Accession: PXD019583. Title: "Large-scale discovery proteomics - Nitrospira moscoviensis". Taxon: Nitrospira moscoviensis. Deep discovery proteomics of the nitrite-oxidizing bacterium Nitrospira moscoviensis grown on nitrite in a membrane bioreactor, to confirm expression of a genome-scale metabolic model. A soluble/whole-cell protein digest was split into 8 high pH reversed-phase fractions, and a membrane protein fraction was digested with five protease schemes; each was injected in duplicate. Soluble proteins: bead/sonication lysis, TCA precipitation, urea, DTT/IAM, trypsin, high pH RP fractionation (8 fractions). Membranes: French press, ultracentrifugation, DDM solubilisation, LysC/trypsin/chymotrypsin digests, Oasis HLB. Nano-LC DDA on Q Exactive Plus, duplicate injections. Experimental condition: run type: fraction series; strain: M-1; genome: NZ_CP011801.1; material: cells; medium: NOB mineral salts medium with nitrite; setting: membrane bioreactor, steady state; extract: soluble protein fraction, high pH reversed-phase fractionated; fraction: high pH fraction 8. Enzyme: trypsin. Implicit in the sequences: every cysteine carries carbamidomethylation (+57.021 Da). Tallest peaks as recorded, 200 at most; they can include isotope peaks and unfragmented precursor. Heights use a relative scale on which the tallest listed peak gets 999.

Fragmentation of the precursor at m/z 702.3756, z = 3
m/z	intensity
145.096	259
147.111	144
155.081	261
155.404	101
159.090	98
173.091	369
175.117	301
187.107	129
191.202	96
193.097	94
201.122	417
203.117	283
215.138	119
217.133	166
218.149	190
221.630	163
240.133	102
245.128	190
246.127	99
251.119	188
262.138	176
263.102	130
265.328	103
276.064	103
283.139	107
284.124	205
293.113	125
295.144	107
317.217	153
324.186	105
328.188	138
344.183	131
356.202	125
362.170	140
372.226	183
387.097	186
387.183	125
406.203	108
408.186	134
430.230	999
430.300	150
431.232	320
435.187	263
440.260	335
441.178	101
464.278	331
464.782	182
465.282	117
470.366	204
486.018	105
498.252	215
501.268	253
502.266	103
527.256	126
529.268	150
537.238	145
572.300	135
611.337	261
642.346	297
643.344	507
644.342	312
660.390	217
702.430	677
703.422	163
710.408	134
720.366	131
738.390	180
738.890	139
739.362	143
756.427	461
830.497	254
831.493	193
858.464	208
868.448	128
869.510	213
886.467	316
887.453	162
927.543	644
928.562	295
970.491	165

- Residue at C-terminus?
  The residue is lysine (K).

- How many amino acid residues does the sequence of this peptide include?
  19 amino acid residues.

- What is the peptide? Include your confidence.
  LEKGDVPFYEPGITELVAK (0.99)

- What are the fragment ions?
  y1	147.111
y2-17	201.122
a2	215.138
y2	218.149
internal EPG	284.124
y3	317.217
internal ITE	344.183
y4	430.300
y9^2	464.278
y9^2 13C	464.782
y9^2 13C2	465.282
internal PGITE	498.252
internal PGITEL	611.337
b6	642.346
y6	660.390
y8	830.497
y8 13C	831.493
a8	858.464
b8-18	868.448
b8	886.467
y9	927.543

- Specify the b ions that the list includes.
  b6 and b8.

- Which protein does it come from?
  UDP-glucose 6-dehydrogenase (udg, A0A0K2GIT0), residues 39 to 57.